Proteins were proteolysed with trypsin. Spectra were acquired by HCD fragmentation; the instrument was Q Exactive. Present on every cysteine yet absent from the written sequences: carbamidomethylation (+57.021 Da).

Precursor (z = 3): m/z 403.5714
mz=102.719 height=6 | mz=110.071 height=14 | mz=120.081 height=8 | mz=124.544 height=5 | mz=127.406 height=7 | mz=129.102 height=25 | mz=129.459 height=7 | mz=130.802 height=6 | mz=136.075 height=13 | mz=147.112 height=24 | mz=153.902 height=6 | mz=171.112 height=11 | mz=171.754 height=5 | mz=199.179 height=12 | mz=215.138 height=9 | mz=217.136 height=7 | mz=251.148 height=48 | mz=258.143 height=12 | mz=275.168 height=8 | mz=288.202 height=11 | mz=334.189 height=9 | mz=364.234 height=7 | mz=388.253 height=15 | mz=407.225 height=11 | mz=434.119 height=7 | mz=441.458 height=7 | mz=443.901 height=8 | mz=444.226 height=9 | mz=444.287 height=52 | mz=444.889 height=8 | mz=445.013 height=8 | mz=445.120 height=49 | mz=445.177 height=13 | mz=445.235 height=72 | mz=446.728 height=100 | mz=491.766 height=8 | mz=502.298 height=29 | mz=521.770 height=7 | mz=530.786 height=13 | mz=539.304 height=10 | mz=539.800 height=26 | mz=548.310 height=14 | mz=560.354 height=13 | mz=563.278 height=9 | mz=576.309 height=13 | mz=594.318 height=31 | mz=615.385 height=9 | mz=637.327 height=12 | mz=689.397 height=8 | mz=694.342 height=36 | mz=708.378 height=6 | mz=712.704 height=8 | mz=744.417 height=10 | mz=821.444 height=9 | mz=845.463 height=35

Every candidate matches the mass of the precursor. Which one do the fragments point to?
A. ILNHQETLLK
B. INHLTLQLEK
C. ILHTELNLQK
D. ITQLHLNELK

C. Matching the b and y ions to the spectrum gives 3 for A, 2 for B, 12 for C and 3 for D.

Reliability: almost certain, 99%
Peak identities:
| m/z | ion |
|---|---|
| 147.112 | y1 |
| 275.168 | y2 |
| 388.253 | y3 |
| 502.298 | y4 |
| 615.385 | y5 |
| 744.417 | y6 |
| 845.463 | y7 |
| 491.766 | y8^2 |
| 548.310 | y9^2 |
| 364.234 | b3 |
| 594.318 | b5 |
| 821.444 | b7 |
| 129.102 | y1-H2O |
| 258.143 | y2-NH3 |
| 539.304 | y9-H2O^2 |
| 539.800 | y9-NH3^2 |
| 576.309 | b5-H2O |
| 689.397 | b6-H2O |
| 199.179 | a2 |
| 110.071 | H immonium |